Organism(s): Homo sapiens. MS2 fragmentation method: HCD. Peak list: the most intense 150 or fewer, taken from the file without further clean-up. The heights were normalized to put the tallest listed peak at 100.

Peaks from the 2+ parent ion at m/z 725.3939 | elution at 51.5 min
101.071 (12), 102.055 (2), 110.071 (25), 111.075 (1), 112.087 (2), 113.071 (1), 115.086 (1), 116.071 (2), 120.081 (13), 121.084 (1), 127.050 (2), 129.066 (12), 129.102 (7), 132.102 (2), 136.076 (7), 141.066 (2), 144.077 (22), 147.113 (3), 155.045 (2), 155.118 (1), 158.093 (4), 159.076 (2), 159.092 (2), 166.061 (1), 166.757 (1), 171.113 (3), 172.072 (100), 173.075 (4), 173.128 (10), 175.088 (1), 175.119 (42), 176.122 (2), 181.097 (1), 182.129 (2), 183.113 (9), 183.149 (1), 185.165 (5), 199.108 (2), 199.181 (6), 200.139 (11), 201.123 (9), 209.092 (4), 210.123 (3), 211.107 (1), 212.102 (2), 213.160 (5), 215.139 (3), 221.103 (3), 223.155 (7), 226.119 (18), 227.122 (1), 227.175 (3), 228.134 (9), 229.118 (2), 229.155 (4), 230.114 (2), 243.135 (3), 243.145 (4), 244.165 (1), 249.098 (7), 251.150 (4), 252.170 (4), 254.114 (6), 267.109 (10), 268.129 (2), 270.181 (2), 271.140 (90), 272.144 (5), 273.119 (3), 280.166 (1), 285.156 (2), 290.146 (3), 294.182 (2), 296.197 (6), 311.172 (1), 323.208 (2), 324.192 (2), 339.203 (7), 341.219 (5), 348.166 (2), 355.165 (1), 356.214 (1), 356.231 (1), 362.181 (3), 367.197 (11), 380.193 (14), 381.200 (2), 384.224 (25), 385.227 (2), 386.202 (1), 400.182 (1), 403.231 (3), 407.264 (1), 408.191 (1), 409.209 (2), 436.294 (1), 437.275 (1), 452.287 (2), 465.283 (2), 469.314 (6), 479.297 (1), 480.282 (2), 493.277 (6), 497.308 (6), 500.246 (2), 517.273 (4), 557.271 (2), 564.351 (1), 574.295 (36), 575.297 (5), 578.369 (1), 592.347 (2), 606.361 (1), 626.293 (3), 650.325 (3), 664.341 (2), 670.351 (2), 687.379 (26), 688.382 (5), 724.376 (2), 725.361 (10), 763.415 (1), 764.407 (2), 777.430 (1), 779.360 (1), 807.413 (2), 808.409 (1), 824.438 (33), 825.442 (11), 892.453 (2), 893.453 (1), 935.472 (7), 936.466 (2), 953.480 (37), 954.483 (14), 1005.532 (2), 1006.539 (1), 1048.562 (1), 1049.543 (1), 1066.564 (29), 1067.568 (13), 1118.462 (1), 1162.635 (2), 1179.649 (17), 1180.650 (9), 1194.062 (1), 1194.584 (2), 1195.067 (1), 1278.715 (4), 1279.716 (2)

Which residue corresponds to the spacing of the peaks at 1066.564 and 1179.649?
Gap 113.085: leucine or isoleucine (L/I), residue mass 113.084.

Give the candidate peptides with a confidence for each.
(carb)-QVLIEHIGNLDR [firm, 99%]

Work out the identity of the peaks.
175.119	y1
290.146	y2
403.231	y3
517.273	y4
574.295	y5
687.379	y6
824.438	y7
953.480	y8
1066.564	y9
1179.649	y10
1278.715	y11
172.072	b1
271.140	b2
384.224	b3
497.308	b4
763.415	b6
158.093	y1-NH3
273.119	y2-NH3
386.202	y3-NH3
500.246	y4-NH3
557.271	y5-NH3
670.351	y6-NH3
807.413	y7-NH3
935.472	y8-H2O
1048.562	y9-H2O
1049.543	y9-NH3
254.114	b2-NH3
367.197	b3-NH3
479.297	b4-H2O
480.282	b4-NH3
144.077	a1
243.145	a2
356.231	a3
469.314	a4
171.113	int IG
185.165	int VL-CO
199.181	int LI-CO
200.139	int NL-CO
201.123	int LD-CO
213.160	int VL
215.139	int IE-CO
223.155	int HI-CO
227.175	int LI
228.134	int NL
229.118	int LD
243.135	int IE
249.098	int EH-H2O
251.150	int HI
267.109	int EH
285.156	int IGN
362.181	int IEH-H2O
380.193	int IEH
400.182	int GNLD
493.277	int LIEH
101.071	imm Q
102.055	imm E
110.071	imm H
112.087	imm R-NH3
111.075	imm H isotope
173.075	b1 isotope
176.122	y1 isotope
272.144	b2 isotope
381.200	int IEH isotope
385.227	b3 isotope
575.297	y5 isotope
688.382	y6 isotope
808.409	y7-NH3 isotope
825.442	y7 isotope
954.483	y8 isotope
1067.568	y9 isotope
1180.650	y10 isotope
1279.716	y11 isotope

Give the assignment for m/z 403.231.
The ion y3 gives the peak at m/z 403.231; it corresponds to the last 3 residues (LDR), charge 1+.

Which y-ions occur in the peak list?
y1, y2, y3, y4, y5, y6, y7, y8, y9, y10 and y11.

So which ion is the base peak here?
m/z 172.072: b1, the first residue (Q), charge 1+.

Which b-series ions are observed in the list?
b1, b2, b3, b4 and b6.